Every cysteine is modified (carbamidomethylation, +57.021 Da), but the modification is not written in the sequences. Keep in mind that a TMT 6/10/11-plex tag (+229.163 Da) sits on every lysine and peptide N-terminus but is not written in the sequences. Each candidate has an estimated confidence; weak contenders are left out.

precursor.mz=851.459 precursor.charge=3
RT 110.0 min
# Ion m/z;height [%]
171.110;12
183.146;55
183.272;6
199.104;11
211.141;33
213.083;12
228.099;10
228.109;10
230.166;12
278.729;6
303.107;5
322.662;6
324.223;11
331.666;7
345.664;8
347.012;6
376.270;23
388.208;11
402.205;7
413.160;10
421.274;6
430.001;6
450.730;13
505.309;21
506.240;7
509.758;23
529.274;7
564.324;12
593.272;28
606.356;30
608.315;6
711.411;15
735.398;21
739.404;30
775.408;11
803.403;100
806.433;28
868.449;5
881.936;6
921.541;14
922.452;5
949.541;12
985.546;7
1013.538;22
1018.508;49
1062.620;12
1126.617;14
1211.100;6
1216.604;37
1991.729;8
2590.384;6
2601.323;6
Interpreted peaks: {"171.110": "PT-CO internal", "183.146": "PI-CO internal", "199.104": "PT internal", "211.141": "PI internal", "213.083": "PD internal", "230.166": "cleaved tag", "324.223": "IPI internal", "376.270": "y1+", "413.160": "PDAE internal", "421.274": "PIPI internal", "505.309": "y2+", "506.240": "b2+", "509.758": "y7++", "529.274": "b3-CH4SO+", "593.272": "b3+", "606.356": "y3+", "735.398": "y4+", "739.404": "b5-CH4SO+", "775.408": "a5+", "803.403": "b5+", "806.433": "y5+", "949.541": "b7-CH4SO+", "985.546": "a7+", "1013.538": "b7+", "1018.508": "y7+", "1062.620": "b8-CH4SO+", "1126.617": "b8+", "1216.604": "y9+"}
Shortlist:
* M[Oxidation]ESPIPILPLPTPDAETEK [99%]
Formula: C109[13C]8H192N22[15N]2O36S; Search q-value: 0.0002; Observed mass: 2551.355 Da; Order taken from the database: M1-E2, P4-I5, P6-I7, P9-L10, P11-T12, P13-D14

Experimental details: The sample comes from Mus musculus. Experimental condition: run type: fraction series; material: striatum; mixed conditions: vehicle + L-dopa and sitagliptin + L-dopa; fraction: fraction 03. The sample was digested using trypsin. Fragmentation was carried out by HCD, with Orbitrap Exploris 240 as the instrument.